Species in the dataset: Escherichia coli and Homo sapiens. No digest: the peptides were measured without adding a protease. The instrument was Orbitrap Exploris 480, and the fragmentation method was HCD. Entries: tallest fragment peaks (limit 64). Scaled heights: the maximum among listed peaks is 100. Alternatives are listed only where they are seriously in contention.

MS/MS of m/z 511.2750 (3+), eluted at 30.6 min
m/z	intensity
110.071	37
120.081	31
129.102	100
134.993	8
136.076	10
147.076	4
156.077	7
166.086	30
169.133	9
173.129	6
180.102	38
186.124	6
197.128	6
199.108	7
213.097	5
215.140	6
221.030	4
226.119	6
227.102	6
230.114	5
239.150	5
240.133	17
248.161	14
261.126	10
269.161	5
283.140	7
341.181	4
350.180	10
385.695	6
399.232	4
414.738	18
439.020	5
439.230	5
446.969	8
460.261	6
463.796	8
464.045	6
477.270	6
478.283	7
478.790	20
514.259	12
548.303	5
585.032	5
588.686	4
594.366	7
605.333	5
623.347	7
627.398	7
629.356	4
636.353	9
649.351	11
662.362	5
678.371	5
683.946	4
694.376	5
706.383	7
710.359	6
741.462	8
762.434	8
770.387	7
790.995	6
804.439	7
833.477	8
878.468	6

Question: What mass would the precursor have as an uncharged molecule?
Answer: 1530.803 Da [(m/z − 1.00728) × 3].

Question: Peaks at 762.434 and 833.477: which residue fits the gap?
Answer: The gap amounts to 71.043; the matching residue is alanine (A) at residue mass 71.037.

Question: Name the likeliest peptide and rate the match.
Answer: LM(ox)TTVHAITATQKT
Est. probability: 0.99

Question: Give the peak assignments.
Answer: 110.07: immonium H; 180.10: y3-NH3++; 197.13: b2-CH4SO+; 248.16: y2+; 261.13: b2+; 350.18: b6++; 385.70: b7++; 439.23: int TTVH; 477.27: y4+; 548.30: y5+; 636.35: y12++; 649.35: y6+; 762.43: y7+; 770.39: b7+; 833.48: y8+

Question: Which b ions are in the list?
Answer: b2, b6 and b7.

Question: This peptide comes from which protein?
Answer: Glyceraldehyde-3-phosphate dehydrogenase (GAPDH, P04406, Homo sapiens), residues 174 to 187.

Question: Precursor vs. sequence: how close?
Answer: Theory gives m/z 511.2765; the error is then -2.9 ppm.

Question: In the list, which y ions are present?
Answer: y2, y4, y5, y6, y7, y8 and y12.